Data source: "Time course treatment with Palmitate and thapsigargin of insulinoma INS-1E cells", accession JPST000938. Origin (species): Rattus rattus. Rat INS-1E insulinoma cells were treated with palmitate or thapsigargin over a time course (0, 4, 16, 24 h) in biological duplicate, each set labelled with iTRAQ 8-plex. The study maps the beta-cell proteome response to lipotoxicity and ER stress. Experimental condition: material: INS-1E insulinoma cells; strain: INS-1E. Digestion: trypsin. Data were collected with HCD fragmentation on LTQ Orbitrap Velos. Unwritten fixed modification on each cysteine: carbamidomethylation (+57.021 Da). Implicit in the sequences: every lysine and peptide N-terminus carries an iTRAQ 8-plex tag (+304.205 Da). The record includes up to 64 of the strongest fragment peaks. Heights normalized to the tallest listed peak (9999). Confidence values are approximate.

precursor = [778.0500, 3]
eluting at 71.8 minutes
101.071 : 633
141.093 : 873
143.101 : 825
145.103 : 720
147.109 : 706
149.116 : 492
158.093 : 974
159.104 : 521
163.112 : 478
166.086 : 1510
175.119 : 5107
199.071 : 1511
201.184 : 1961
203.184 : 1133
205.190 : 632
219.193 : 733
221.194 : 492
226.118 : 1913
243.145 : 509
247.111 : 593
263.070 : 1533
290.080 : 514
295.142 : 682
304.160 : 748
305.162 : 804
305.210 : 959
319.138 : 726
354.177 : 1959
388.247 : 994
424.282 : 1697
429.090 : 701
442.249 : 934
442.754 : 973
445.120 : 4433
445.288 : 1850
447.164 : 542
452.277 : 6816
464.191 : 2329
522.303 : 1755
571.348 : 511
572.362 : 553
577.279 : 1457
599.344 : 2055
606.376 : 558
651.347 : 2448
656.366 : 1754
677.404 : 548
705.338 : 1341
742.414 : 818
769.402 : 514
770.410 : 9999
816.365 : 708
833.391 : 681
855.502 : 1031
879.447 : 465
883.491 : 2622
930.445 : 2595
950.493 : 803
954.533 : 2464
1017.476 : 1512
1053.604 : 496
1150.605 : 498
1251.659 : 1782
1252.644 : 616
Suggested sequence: FFGNLAVM[+15.9949]DSPQQICER [very strong]
Formula: C94[13C]7H158N27[15N]O31S2 | Calculated monoisotopic mass: 2331.1294 Da | Error: -0.5 ppm | Explained intensity: 65% | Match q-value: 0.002
Annotation: 101.071 imm(Q), 158.093 y1-NH3, 175.119 y1, 226.118 internal PQ, 247.111 internal VM[+15.9949], 263.070 internal M[+15.9949]D, 290.080 internal CE, 304.160 y2, 305.210 whole tag, 319.138 internal FGN, 354.177 internal PQQ, 424.282 a1, 447.164 y3-NH3, 452.277 b1, 464.191 y3, 571.348 a2, 577.279 y4, 599.344 b2, 656.366 b3, 705.338 y5, 742.414 a4, 770.410 b4, 816.365 y6-NH3, 833.391 y6, 855.502 a5, 883.491 b5, 930.445 y7, 954.533 b6, 1017.476 y8, 1053.604 b7, 1251.659 b9-CH4SO, 1252.644 b9-CH4SO M+1